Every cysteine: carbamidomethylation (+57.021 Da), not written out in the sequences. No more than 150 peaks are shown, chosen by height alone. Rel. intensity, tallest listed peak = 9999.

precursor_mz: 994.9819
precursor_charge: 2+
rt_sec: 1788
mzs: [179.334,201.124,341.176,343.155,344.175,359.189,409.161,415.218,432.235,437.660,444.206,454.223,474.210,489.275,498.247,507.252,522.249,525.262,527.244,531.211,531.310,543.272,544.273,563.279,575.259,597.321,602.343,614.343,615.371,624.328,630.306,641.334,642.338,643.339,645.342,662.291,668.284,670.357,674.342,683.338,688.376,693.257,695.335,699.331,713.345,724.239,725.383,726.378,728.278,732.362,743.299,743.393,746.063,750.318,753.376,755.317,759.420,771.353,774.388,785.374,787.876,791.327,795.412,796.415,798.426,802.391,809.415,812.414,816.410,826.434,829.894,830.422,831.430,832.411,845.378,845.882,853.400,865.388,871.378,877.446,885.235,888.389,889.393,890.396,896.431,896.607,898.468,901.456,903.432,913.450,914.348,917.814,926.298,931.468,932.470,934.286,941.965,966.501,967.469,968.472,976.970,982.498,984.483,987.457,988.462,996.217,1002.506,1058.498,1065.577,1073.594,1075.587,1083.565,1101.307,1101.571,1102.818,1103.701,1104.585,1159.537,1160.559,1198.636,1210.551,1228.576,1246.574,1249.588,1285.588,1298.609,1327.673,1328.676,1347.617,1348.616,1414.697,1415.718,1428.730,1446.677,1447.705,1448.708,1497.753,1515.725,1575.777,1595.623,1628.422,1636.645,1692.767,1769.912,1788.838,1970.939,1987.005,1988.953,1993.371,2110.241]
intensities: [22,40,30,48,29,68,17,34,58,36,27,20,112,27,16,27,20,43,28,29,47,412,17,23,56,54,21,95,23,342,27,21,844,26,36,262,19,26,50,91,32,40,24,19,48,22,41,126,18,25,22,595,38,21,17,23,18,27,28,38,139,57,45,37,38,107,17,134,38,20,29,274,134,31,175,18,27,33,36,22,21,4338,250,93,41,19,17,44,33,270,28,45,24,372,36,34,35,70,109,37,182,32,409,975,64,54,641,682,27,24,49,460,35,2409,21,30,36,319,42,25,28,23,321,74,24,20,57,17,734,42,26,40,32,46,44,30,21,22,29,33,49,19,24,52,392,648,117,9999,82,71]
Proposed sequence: SLVDQVTSTAVPESTDPDK
Conf.: 99%
Chemical formula: C83H137N21O35; Error: -4.7 ppm; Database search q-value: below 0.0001; Source protein: Clathrin heavy chain (PDIGIT_LOCUS14676, A0A9W4XRF2); Protein positions: 979-997; Neutral mass: 1987.949 Da; Order taken from the database: S1-L2, P17-K19
Peak annotations: [(201.124, "b2"), (341.176, "y3-H2O"), (359.189, "y3"), (415.218, "b4"), (444.206, "internal DQVT"), (474.210, "y4"), (525.262, "b5-H2O"), (543.272, "b5"), (544.273, "b5 isotope"), (575.259, "y5"), (614.343, "a6"), (624.328, "b6-H2O"), (642.338, "b6"), (643.339, "b6 isotope"), (662.291, "y6"), (725.383, "b7-H2O"), (743.393, "b7"), (787.876, "y15²⁺"), (791.327, "y7"), (812.414, "b8-H2O"), (830.422, "b8"), (831.430, "b8 isotope"), (845.378, "y16²⁺"), (845.882, "y16²⁺ isotope"), (888.389, "y8"), (889.393, "y8 isotope"), (890.396, "y8 2nd isotope"), (913.450, "b9-H2O"), (931.468, "b9"), (932.470, "b9 isotope"), (984.483, "b10-H2O"), (987.457, "y9"), (988.462, "y9 isotope"), (1002.506, "b10"), (1058.498, "y10"), (1083.565, "b11-H2O"), (1101.571, "b11"), (1159.537, "y11"), (1198.636, "b12"), (1228.576, "y12-H2O"), (1246.574, "y12"), (1327.673, "b13"), (1328.676, "b13 isotope"), (1347.617, "y13"), (1348.616, "y13 isotope"), (1414.697, "b14"), (1446.677, "y14"), (1497.753, "b15-H2O"), (1515.725, "b15"), (1788.838, "y17"), (1988.953, "p")]

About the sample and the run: Origin (species): Periconia digitata. Conditions of this sample: strain: Y3 (CNCM I-4278); material: mycelium. Cleaved with trypsin. Analysis was carried out on timsTOF Pro.